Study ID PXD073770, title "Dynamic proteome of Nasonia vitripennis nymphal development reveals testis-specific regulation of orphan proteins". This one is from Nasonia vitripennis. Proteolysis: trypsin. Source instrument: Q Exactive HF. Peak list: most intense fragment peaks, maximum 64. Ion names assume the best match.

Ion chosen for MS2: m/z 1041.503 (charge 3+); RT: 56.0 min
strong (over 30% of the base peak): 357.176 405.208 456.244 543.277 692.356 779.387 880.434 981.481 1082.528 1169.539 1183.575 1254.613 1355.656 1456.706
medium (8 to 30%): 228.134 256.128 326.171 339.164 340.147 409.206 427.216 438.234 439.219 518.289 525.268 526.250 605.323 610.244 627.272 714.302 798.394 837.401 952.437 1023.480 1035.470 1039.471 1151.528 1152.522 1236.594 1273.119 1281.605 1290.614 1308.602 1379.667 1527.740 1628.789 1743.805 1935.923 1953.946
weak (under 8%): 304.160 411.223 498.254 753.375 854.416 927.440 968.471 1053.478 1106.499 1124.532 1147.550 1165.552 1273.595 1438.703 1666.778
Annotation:
- 304.16: y2
- 405.21: y3
- 518.29: y4
- 605.32: y5
- 692.36: y6
- 779.39: y7
- 880.43: y8
- 981.48: y9
- 1082.53: y10
- 1183.58: y11
- 1254.61: y12
- 1355.66: y13
- 1456.71: y14
- 1527.74: y15
- 1628.79: y16
- 1743.81: y17
- 1953.95: y19
- 1290.61: y25^2
- 228.13: b2
- 357.18: b3
- 456.24: b4
- 543.28: b5
- 798.39: b8
- 927.44: b9
- 1169.54: b11
- 1379.67: b13
- 1666.78: b16
- 1236.59: y12-18
- 1438.70: y14-18
- 968.47: y19-18^2
- 1281.61: y25-18^2
- 339.16: b3-18
- 340.15: b3-17
- 438.23: b4-18
- 439.22: b4-17
- 525.27: b5-18
- 526.25: b5-17
- 1151.53: b11-18
- 1152.52: b11-17
- 256.13: internal-PGT
- 326.17: internal-PID
- 427.22: internal-PIDT
- 498.25: internal-PIDTA
- 627.27: internal-PGTENQ
What it could be:
  QVEVSPGTENQPIDTATTATTTTSSSITER | high, 99%
Modified residues: none | Chemical formula: C127H212N36O55 | Share of listed intensity explained: 86% | Cleavages seen: 23 of 29 | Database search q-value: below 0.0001 | Order taken from the database: Q1-V2, P6-T8, N10-Q11, P12-I13, E29-R30